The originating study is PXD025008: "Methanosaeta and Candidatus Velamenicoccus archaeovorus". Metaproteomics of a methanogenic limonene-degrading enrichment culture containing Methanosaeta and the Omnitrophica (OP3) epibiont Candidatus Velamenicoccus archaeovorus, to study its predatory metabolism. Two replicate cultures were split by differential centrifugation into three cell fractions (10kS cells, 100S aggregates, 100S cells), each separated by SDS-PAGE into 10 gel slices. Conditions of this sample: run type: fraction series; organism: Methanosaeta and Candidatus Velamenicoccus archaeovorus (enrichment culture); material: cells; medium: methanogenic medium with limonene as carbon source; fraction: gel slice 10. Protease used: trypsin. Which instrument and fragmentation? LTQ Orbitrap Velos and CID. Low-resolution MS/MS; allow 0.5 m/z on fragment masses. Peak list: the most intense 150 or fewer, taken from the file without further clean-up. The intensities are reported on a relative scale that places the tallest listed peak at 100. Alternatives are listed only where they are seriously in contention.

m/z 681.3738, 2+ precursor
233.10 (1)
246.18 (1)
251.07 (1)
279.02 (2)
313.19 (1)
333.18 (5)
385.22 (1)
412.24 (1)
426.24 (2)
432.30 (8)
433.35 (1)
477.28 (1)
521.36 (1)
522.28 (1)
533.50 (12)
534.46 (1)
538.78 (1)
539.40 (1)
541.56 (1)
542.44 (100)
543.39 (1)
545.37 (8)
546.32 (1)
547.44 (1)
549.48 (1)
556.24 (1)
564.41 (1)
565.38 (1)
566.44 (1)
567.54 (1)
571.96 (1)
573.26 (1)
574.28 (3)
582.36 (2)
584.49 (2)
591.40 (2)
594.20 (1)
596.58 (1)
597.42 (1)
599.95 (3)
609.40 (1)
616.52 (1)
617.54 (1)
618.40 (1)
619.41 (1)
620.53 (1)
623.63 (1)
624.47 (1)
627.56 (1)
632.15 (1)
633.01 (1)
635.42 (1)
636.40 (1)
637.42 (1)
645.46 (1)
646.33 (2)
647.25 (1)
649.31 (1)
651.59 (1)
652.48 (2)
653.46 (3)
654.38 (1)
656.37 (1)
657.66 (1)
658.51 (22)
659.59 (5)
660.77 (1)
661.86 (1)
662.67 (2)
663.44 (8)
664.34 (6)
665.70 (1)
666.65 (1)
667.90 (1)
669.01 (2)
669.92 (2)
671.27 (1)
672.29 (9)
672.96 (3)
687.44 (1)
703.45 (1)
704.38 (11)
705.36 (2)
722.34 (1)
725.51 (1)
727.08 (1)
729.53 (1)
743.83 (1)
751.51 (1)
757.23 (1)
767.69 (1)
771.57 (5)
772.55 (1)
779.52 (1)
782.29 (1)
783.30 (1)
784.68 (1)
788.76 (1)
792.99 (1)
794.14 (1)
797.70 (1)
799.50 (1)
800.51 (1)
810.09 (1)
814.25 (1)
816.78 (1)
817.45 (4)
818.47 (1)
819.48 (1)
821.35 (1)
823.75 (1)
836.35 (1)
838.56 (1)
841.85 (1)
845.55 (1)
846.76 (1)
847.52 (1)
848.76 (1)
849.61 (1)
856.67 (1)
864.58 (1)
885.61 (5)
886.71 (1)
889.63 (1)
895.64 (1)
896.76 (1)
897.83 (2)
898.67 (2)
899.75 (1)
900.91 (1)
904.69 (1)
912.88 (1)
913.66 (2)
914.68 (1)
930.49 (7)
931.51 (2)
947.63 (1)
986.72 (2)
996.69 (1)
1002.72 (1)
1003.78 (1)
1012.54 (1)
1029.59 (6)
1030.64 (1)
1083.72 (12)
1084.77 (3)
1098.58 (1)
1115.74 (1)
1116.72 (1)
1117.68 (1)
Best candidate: YDPTNILIVSAR
Reliability: 0.99
Theoretical neutral mass: 1360.7351 Da
Error: -1.5 ppm
Explained intensity: 65%
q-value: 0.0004
Observed mass: 1360.733 Da
Peak assignments: 542.44 is y(10)++ | 658.51 is y(6) | 1083.72 is y(10) | 533.50 is y(10)-H2O++ | 704.38 is b(6) | 672.29 is prec-H2O++ | 545.37 is y(5) | 432.30 is y(4) | 930.49 is b(8) | 1029.59 is b(9) | 333.18 is y(3) | 659.59 is y(6) isotope | 885.61 is y(8) | 771.57 is y(7) | 817.45 is b(7) | 599.95 is y(11)++ | 1084.77 is y(10) isotope | 574.28 is b(5)-NH3 | 913.66 is b(8)-NH3 | 279.02 is b(2) | 986.72 is y(9) | 705.36 is b(6) isotope | 931.51 is b(8) isotope | 546.32 is y(5) isotope | 1030.64 is b(9) isotope | 914.68 is b(8)-NH3 isotope | 772.55 is y(7) isotope | 818.47 is b(7) isotope | 886.71 is y(8) isotope | 433.35 is y(4) isotope